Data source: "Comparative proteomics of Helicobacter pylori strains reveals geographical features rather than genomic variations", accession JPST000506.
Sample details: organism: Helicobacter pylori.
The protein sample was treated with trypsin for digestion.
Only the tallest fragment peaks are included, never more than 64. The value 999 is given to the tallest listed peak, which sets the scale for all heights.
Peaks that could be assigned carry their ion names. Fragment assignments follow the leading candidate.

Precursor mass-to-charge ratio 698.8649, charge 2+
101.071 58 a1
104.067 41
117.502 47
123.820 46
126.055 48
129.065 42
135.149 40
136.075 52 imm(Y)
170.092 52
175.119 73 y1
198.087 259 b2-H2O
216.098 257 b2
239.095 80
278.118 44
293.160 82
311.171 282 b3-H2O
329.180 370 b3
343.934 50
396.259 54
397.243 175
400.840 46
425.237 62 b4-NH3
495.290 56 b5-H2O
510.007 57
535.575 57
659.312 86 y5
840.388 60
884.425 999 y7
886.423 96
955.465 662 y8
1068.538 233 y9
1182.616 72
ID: QSLIAPQTYYGR
How sure: very strong
Modifications: none
Molecular formula: C63H97N17O19
Theoretical neutral mass: 1395.7147 Da
Precursor error: +0.4 ppm
Cleavages seen: 6 of 11
Observed mass: 1395.715 Da
Residues whose order the peaks leave open: Q1-S2, P6-Q7, T8-G11